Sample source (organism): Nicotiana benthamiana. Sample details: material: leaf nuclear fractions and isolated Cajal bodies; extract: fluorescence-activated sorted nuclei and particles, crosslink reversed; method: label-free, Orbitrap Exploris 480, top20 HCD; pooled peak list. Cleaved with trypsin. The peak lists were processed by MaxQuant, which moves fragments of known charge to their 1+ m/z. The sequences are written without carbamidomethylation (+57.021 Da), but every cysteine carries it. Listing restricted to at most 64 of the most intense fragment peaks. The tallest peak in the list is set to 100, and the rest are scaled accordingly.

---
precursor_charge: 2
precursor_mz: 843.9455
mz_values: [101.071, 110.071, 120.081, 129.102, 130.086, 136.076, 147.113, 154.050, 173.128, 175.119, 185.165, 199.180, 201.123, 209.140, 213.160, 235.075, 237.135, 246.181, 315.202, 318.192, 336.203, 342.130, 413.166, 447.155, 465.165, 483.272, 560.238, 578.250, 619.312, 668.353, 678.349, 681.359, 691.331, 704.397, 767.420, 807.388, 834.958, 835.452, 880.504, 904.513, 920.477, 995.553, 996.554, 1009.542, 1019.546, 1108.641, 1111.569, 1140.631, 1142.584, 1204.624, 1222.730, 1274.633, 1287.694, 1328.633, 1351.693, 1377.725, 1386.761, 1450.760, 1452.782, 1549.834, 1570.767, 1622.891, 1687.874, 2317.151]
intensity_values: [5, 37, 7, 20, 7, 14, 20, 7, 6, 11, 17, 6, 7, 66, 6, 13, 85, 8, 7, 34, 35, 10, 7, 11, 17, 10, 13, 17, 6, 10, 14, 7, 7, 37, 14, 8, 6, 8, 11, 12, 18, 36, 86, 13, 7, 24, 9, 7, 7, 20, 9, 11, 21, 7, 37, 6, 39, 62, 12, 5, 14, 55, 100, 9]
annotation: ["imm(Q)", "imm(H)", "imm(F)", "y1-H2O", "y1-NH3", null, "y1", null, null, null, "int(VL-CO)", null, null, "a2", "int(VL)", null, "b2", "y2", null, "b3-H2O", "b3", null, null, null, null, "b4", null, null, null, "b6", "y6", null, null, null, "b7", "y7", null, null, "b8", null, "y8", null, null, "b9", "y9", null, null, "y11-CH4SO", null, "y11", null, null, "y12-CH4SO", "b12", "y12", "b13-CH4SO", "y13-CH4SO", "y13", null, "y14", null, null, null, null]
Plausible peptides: {"HVVFGQVLEGM[+15.9949]DIVK": "99%"}
Molecular formula: C76H123N19O22S | Bond coverage: 11 of 14 | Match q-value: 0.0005 | Observed mass: 1685.876 Da | Stretches of unproven order: G5-Q6, G10-D12